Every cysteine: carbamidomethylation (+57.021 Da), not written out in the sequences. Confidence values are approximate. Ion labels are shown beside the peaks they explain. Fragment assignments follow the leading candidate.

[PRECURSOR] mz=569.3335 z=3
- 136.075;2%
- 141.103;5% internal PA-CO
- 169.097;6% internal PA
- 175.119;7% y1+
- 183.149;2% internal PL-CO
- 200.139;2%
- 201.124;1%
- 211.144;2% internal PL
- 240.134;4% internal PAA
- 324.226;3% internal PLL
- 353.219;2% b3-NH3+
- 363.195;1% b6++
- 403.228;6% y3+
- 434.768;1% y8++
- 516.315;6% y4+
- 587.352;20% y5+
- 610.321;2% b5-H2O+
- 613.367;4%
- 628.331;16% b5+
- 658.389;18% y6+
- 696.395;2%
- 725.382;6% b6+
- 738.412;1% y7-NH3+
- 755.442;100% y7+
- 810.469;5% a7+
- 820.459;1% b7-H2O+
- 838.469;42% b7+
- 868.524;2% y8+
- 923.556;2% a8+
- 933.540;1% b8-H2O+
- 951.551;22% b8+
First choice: KLQEEPLLPAALIDR (prob. 99%)
Molecular formula: C77H132N20O23; Calculated monoisotopic mass: 1704.9774 Da; Matched intensity: 96%; Backbone bonds with an ion: 9 of 14; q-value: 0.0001; Residues whose order the peaks leave open: K1-E5, I13-D14

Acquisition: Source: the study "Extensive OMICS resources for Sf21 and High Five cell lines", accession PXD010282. The study's record names Spodoptera frugiperda and Trichoplusia ni. Sample conditions: strain: High Five; material: cells; extract: tryptic peptides, high pH reversed-phase prefractionated; method: MaxQuant Andromeda peak list, HCD FTMS. Proteins were subjected to digestion with trypsin. Where isotope peaks gave a fragment's charge, it was converted to its singly charged m/z.